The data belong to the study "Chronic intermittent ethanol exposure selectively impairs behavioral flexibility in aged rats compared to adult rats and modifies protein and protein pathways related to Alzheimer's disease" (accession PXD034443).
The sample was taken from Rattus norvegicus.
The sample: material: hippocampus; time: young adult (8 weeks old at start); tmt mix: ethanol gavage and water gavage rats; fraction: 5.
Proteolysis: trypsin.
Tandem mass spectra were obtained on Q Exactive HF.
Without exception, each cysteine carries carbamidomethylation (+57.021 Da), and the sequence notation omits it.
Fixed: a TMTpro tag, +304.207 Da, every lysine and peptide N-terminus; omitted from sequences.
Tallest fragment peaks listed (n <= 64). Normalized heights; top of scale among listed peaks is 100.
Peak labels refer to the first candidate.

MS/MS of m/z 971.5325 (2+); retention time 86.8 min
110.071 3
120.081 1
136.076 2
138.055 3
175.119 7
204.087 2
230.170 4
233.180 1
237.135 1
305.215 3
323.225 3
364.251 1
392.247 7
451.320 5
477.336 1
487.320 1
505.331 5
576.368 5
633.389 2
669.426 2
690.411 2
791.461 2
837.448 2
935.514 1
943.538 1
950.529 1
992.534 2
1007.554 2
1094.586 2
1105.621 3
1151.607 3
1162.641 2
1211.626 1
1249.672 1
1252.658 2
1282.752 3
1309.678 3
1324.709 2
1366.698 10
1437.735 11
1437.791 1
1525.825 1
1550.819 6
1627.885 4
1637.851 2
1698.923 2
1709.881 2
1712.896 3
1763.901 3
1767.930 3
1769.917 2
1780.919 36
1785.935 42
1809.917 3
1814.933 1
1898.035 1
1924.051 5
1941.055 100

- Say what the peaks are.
  y1 +R (175.119) | y7 (837.448) | y8 +L (950.529) | y9 +G (1007.554) | y10 +S (1094.586) | y11 +G (1151.607) | y12 +T (1252.658) | y13 +G (1309.678) | y14 +G (1366.698) | y15 +A (1437.735) | y16 +I (1550.819) | b1 +S (392.247) | b2 +I (505.331) | b3 +A (576.368) | b4 +G (633.389) | b5 +G (690.411) | b6 +T (791.461) | b8 +GS (935.514) | b9 +G (992.534) | b10 +L (1105.621) | b11 +G (1162.641) | b12 +S (1249.672) | b14 +YL (1525.825) | b2-H2O (487.320) | a1 (364.251) | a2 (477.336) | Y immonium (136.076) | intact tag (305.215)

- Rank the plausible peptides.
  - SIAGGTGSGLGSYLLER, 99%

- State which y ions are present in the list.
  y1, y7, y8, y9, y10, y11, y12, y13, y14, y15 and y16.

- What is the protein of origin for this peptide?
  Tubulin gamma-1 chain (Tubg1, P83888), residues 140 to 156; it is shared, with other genes numbering 3.

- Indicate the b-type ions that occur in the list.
  b1, b2, b3, b4, b5, b6, b8, b9, b10, b11, b12 and b14.

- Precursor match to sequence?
  The error is +0.6 ppm, given a calculated m/z of 971.5319.